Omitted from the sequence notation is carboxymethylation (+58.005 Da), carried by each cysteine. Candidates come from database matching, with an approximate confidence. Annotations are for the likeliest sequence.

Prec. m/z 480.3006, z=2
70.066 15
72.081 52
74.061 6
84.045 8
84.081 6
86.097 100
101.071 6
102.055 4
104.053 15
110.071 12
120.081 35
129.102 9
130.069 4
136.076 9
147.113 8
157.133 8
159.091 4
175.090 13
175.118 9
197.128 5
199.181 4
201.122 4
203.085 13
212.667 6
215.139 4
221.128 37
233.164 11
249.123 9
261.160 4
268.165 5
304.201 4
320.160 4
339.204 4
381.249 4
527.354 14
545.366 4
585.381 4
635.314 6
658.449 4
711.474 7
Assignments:
- y(1) +K, 147.113
- y(5), 545.366
- y(6) +L, 658.449
- b(2) +MA, 203.085
- y(1)-H2O, 129.102
- y(2)-NH3, 201.122
- y(5)-H2O, 527.354
- a(2), 175.090
- internal-LT-H2O, 197.128
- internal-LT, 215.139
- imm V, 72.081
- imm T, 74.061
- imm K-NH3, 84.081
- imm L/I, 86.097
- imm M, 104.053
Sequence: MAVLTLLAK 75%
Precursor neutral mass: 958.587 Da

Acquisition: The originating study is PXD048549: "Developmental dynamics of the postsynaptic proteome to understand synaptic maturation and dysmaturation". The study covers Callithrix jacchus and Mus musculus. Sample conditions: health: normal; time: adult; extract: postsynaptic density fraction. enzyme=trypsin. Fragmentation: HCD; instrument: Q Exactive HF-X.